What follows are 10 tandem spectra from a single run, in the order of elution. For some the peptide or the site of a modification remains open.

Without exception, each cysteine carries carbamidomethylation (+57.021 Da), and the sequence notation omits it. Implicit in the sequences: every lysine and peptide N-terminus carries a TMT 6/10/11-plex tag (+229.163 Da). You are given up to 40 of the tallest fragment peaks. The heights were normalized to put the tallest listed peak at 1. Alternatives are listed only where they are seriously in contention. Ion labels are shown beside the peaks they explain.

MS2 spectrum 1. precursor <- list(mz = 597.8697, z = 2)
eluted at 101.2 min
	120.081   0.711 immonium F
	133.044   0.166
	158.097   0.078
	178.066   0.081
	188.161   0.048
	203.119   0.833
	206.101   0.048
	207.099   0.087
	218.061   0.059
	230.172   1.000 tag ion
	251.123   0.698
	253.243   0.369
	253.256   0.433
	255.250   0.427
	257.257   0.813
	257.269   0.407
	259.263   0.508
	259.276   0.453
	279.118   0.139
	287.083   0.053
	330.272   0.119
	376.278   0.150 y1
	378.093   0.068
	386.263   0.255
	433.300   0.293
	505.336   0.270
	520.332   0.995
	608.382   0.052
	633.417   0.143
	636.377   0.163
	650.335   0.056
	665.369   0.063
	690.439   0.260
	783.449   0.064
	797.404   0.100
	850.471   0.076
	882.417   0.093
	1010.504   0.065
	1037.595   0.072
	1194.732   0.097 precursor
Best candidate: GFLTGNK, probability 0.50
Observed mass: 1193.725 Da

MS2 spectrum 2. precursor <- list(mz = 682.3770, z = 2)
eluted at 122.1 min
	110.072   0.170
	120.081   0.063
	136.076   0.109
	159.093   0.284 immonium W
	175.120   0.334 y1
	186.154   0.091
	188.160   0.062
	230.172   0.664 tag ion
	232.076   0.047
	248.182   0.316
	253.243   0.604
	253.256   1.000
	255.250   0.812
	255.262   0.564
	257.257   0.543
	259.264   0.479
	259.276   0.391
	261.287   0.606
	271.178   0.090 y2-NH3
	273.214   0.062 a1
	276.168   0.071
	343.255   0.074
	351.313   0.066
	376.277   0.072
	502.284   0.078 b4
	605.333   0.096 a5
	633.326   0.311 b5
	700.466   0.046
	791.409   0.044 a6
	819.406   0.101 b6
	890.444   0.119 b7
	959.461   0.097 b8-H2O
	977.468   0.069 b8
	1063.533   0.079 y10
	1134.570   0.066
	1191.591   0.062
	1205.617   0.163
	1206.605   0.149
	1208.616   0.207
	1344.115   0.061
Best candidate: AGSGMWASVIR, probability 0.99
PTMs: only the fixed ones; Precursor mass error: +8.3 ppm; Explained intensity: 26%; Bond coverage: 7 of 10; Observed mass: 1362.739 Da

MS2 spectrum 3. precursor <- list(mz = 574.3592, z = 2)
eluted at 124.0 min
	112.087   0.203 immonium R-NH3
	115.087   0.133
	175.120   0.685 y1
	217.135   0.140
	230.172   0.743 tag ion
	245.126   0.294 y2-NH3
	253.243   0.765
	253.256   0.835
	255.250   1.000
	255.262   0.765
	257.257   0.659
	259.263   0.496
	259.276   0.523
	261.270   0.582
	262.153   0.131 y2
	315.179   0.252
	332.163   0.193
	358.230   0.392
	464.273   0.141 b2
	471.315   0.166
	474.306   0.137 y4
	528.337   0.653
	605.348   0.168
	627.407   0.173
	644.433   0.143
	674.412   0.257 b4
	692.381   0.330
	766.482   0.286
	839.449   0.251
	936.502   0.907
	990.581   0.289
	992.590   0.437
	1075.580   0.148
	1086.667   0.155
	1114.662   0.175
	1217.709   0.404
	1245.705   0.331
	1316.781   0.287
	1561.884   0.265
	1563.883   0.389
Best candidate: FSPIVLSR, probability 0.90
PTMs: only the fixed ones; Precursor mass error: +6.5 ppm; Explained intensity: 17%; Bond coverage: 4 of 7; Species: Mytilus galloprovincialis; Observed mass: 1146.704 Da

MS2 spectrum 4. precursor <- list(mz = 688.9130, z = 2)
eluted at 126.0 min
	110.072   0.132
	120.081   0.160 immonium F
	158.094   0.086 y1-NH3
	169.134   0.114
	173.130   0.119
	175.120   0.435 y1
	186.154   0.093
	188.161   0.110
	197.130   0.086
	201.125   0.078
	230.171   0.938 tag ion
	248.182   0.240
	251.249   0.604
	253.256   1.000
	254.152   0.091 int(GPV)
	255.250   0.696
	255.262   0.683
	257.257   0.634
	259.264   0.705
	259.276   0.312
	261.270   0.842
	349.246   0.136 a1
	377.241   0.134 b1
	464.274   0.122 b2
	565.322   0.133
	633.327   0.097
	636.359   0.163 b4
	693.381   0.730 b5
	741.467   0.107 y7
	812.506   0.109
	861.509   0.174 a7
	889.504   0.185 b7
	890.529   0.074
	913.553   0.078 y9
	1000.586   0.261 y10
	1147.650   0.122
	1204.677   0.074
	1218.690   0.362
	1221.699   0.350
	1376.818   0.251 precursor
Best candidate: FSATGPVLSIR, probability 0.90 or FSTAGPVLSIR, probability 0.05
PTMs: only the fixed ones; Precursor mass error: +6.4 ppm; Explained intensity: 34%; Bond coverage: 6 of 10; Species: Mytilus galloprovincialis; Observed mass: 1375.811 Da

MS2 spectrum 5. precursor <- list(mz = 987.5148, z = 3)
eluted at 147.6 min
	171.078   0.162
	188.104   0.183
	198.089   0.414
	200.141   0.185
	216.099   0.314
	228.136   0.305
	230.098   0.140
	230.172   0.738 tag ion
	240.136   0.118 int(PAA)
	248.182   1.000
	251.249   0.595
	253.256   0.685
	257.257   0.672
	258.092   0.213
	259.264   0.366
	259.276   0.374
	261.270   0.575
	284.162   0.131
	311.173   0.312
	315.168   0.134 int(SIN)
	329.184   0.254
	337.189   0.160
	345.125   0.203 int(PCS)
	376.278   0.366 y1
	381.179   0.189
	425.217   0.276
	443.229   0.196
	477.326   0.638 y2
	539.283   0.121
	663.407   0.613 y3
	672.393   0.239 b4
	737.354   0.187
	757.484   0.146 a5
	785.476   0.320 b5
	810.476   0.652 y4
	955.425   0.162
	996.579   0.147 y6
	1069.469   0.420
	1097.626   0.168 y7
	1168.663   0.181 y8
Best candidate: QSINIPCSYMSNPAATSVFWTK, probability 0.90
PTMs: only the fixed ones; Precursor mass error: +8.4 ppm; Explained intensity: 35%; Bond coverage: 9 of 21; Species: Mytilus galloprovincialis; Observed mass: 2959.523 Da

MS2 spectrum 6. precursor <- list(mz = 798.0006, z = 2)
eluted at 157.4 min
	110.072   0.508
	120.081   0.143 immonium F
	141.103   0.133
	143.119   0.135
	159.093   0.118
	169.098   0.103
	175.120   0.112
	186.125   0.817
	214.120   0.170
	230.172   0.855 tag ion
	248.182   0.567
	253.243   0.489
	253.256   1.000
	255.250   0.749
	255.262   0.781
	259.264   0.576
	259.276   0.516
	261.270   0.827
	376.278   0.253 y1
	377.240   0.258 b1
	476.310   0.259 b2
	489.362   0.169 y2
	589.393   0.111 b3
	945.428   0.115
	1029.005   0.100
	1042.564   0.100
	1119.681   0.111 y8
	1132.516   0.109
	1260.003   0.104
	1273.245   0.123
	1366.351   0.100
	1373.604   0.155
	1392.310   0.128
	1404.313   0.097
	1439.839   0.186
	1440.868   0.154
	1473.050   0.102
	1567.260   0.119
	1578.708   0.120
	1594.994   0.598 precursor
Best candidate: FVLTTISDIK, probability 0.90
PTMs: only the fixed ones; Precursor mass error: +7.5 ppm; Explained intensity: 23%; Bond coverage: 5 of 9; Observed mass: 1593.987 Da

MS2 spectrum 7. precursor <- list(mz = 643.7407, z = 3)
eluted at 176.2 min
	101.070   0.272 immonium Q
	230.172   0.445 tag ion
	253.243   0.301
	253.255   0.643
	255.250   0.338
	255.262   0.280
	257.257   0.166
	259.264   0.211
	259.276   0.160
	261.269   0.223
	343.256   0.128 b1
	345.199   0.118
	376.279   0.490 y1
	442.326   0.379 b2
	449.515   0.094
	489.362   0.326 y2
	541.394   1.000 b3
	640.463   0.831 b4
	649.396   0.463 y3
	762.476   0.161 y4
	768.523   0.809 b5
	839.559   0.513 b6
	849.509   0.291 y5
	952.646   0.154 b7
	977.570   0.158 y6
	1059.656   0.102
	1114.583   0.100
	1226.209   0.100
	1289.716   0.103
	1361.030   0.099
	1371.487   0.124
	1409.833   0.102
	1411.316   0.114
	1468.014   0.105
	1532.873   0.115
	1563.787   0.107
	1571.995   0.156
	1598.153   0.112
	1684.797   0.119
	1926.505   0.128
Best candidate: IVVVQAIQSLCLK, probability 0.99
PTMs: only the fixed ones; Precursor mass error: +5.4 ppm; Explained intensity: 60%; Bond coverage: 12 of 12; Species: Mytilus galloprovincialis; Observed mass: 1928.200 Da

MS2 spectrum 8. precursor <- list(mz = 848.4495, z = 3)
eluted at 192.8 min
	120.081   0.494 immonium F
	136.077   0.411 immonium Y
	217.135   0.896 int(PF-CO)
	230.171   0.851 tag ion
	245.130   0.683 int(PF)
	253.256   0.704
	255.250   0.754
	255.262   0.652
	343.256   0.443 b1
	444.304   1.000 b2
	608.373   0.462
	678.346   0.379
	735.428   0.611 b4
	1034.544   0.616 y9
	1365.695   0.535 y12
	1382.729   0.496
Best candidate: LTYQNTLDPFSPFLLCASAR, probability 0.90
PTMs: only the fixed ones; Precursor mass error: +6.8 ppm; Explained intensity: 65%; Bond coverage: 5 of 19; Species: Mytilus galloprovincialis; Observed mass: 2542.327 Da

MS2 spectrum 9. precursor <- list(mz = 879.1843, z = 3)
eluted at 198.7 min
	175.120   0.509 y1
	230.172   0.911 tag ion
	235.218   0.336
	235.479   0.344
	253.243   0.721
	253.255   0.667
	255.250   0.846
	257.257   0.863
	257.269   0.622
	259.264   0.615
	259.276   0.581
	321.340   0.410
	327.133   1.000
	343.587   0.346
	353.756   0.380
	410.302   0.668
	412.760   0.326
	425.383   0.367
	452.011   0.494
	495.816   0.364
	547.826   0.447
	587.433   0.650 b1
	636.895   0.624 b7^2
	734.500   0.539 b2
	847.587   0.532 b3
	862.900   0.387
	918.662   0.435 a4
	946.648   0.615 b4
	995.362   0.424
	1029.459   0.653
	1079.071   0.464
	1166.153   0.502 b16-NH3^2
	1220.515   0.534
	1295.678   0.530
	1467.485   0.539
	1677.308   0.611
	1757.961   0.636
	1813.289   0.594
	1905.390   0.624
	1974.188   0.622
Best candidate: KFLVPNDISVAQFMWIIR, probability 0.90
PTMs: only the fixed ones; Precursor mass error: +7.0 ppm; Explained intensity: 24%; Bond coverage: 6 of 17; Species: Mytilus galloprovincialis; Observed mass: 2634.531 Da

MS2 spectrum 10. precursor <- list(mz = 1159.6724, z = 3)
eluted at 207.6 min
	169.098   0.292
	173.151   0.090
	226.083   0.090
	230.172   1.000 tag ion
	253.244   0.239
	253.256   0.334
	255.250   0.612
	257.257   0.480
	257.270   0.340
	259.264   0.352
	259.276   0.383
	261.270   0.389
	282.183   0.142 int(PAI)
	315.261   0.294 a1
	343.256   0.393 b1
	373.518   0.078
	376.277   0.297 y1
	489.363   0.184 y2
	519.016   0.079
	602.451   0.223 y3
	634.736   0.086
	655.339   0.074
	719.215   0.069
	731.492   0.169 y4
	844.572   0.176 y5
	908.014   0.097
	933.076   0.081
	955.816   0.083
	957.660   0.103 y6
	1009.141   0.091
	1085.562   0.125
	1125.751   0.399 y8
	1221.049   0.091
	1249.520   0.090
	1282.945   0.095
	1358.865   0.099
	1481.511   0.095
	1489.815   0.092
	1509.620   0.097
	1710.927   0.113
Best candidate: LPGGLKDQCTSFINQYAPAILELLK, probability 0.90
PTMs: only the fixed ones; Precursor mass error: +6.7 ppm; Explained intensity: 39%; Bond coverage: 8 of 24; Species: Mytilus galloprovincialis; Observed mass: 3475.995 Da

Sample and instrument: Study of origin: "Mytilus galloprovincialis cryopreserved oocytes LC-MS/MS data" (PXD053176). Species: Mytilus galloprovincialis. Sample details: material: oocytes; multiplexed conditions: seawater control, DMSO 1.5 M, ethylene glycol 1.5 M, each cryoprotectant with flash freezing or monitored slow freezing; fraction: 8. The proteins had been digested by trypsin. Instrument for these spectra: LTQ Orbitrap Elite.